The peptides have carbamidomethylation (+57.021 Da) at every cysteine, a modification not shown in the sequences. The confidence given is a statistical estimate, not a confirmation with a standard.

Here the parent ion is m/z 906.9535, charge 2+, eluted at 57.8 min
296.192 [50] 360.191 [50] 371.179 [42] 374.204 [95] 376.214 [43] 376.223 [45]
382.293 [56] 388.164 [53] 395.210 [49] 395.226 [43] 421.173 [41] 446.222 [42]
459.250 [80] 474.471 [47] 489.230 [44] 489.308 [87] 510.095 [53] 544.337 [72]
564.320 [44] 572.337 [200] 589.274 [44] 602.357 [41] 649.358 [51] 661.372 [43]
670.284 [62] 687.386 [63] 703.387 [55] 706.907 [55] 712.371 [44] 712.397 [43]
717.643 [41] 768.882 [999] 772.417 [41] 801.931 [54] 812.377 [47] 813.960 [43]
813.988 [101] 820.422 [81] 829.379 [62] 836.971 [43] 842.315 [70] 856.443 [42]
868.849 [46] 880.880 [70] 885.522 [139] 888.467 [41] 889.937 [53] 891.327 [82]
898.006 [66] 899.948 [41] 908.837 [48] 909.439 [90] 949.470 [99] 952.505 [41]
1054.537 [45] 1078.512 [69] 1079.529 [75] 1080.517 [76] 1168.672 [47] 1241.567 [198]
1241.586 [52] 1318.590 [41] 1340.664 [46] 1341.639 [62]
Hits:
  LYPVVYEESMNTVLR (confidence 0.99)
Modifications: none | Monoisotopic mass: 1811.9128 Da | Precursor error: -11.2 ppm | Cleavages seen: 8 of 14 | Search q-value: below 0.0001 | Residues the ladder does not order: L1-Y2, N11-R15
Fragment assignments:
y5 602.357
y7 820.422
y8 949.470
y9 1078.512
y10 1241.567
y13++ 768.882
b3 374.204
b5 572.337
b9 1080.517
int. PVV 296.192
int. YPV 360.191

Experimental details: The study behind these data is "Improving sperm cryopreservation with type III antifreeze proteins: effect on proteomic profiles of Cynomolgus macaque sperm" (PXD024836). Sample details: organism: Macaca fascicularis; material: sperm. The proteins had been digested by trypsin. MS used: timsTOF Pro.